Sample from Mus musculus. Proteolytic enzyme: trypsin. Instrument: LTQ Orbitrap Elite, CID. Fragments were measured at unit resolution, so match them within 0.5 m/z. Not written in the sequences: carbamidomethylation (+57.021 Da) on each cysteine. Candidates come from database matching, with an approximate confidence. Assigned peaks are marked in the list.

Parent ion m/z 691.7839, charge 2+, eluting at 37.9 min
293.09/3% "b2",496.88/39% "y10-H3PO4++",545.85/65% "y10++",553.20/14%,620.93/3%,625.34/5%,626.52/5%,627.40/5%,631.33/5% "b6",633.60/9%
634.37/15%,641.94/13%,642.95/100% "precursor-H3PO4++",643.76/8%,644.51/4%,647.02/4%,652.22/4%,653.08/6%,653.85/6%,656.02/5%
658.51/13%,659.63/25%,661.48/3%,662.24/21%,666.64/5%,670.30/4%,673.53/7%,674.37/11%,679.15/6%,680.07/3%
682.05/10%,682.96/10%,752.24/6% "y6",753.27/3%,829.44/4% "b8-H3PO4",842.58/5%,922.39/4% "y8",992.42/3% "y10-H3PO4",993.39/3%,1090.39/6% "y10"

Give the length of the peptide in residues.
Residues: 12.

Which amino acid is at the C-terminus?
It is lysine (K).

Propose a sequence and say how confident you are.
YEPAAVS[Phospho]EHGDK (almost certain, 99%)

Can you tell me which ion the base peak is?
m/z 642.95 is due to precursor-H3PO4++, that is, the whole peptide after loss of phosphoric acid.

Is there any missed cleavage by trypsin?
No missed cleavages.